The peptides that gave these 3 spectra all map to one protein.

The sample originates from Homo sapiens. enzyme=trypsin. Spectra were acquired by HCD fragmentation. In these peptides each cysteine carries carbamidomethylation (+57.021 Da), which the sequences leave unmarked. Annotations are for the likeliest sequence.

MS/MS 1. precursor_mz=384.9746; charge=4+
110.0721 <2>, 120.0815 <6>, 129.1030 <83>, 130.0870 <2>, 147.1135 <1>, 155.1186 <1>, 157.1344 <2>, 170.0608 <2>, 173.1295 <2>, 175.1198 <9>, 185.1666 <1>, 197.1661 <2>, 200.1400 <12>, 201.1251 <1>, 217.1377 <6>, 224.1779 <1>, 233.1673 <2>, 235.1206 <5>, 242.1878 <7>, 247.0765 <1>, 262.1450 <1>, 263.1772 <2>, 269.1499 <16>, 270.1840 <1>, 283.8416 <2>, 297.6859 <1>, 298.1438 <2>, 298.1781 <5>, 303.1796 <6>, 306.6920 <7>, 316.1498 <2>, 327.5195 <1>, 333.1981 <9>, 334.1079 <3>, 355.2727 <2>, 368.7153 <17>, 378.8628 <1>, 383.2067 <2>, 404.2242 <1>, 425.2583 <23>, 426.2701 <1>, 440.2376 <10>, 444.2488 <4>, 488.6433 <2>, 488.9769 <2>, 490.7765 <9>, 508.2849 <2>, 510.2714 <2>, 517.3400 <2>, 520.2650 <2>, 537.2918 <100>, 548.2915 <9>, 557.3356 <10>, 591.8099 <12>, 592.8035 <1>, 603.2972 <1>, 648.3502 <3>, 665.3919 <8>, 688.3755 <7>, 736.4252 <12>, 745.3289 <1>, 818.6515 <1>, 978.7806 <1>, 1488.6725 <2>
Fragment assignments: y1 +R (175.12), y2 +Q (303.18), y3 +H (440.24), y4 +P (537.29), y4++ (269.15), y5 +K (665.39), y5++ (333.20), y6 +A (736.43), y6++ (368.72), y7++ +L (425.26), y7+++ (283.84), y8++ +M (490.78), y8+++ (327.52), y9++ +D (548.29), y10++ +S (591.81), y11++ +L (648.35), b2 +LK (242.19), b3 +L (355.27), b5 +SD (557.34), b6 +M (688.38), y4-NH3 (520.27), b2-H2O (224.18), internal LS-CO (173.13), internal AK (200.14), internal LS (201.13), internal PH (235.12), internal DM (247.08), internal LSD-H2O (298.14), internal LSD (316.15), internal SDM (334.11), internal KLSD (444.25), imm. H (110.07)
Peptide matches: {"LKLSDMLAKPHQR": "98%"}

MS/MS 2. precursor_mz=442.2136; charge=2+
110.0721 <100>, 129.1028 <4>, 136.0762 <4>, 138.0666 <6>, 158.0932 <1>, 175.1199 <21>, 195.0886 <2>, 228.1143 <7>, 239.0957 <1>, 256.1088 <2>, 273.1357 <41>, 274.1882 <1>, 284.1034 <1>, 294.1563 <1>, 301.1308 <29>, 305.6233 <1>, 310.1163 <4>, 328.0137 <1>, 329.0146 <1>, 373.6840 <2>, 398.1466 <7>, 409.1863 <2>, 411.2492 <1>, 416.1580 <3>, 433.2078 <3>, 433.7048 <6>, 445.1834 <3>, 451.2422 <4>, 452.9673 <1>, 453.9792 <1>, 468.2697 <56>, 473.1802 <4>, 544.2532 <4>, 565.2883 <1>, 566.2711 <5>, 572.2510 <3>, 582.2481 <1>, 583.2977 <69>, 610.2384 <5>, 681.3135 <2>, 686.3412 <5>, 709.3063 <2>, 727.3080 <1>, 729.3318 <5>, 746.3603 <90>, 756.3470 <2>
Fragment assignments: y1 +R (175.12), y2 +V (274.19), y3 +H (411.25), y4 +G (468.27), y5 +D (583.30), y6 +Y (746.36), y6++ (373.68), b2 +HY (301.13), b3 +D (416.16), b4 +G (473.18), b5 +H (610.24), b5++ (305.62), b6 +V (709.31), y1-NH3 (158.09), y4-NH3 (451.24), y5-H2O (565.29), y5-NH3 (566.27), y6-NH3 (729.33), b3-H2O (398.15), a2 (273.14), a4 (445.18), a5 (582.25), a6 (681.31), precursor-H2O++ (433.21), precursor-NH3++ (433.70), internal GH (195.09), internal GHV (294.16), internal DGH (310.12), internal DGHV (409.19), imm. H (110.07), imm. Y (136.08)
Peptide matches: {"HYDGHVR": "99%"}

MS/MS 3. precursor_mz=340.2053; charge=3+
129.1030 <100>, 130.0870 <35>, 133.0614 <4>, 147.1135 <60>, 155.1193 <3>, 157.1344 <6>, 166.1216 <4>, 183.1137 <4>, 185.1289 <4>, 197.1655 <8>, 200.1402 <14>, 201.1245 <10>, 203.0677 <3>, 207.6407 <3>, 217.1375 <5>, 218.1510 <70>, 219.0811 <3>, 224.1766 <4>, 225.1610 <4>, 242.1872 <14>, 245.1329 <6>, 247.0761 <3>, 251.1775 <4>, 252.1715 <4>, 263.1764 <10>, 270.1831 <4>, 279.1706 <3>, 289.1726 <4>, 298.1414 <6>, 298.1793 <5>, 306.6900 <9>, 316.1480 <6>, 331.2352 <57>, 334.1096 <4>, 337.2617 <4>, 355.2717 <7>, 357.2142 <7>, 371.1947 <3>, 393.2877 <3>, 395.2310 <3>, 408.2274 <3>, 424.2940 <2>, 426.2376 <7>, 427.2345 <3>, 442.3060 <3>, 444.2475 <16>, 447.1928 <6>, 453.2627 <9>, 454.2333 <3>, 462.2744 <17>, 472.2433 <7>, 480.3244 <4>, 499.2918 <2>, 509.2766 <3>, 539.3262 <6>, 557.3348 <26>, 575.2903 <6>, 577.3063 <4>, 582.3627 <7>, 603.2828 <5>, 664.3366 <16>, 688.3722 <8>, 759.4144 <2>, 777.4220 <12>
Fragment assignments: y1 +K (147.11), y2 +A (218.15), y3 +L (331.24), y3++ (166.12), y4 +M (462.27), y5 +D (577.31), y6 +S (664.34), y7 +L (777.42), y8++ +K (453.26), b2 +LK (242.19), b3 +L (355.27), b4 +S (442.31), b5 +D (557.33), b5++ (279.17), b6 +M (688.37), y1-H2O (129.10), y1-NH3 (130.09), y2-H2O (200.14), y2-NH3 (201.12), y7-H2O (759.41), b2-H2O (224.18), b2-NH3 (225.16), b3-H2O (337.26), b4-H2O (424.29), b5-H2O (539.33), internal LA-CO (157.13), internal LA (185.13), internal SD (203.07), internal ML-CO (217.14), internal DM-CO (219.08), internal ML (245.13), internal DM (247.08), internal SDM (334.11), internal KLSD (444.25), internal LSDM (447.19)
Peptide matches: {"LKLSDMLAK": "99%"}

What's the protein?
Pleckstrin homology domain-containing family G member 5 (PLEKHG5, O94827).

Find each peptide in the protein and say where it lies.
HYDGHVR (2-8), LKLSDMLAK (475-483), LKLSDMLAKPHQR (475-487).

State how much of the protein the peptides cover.
Coverage 2% (20/1006 residues).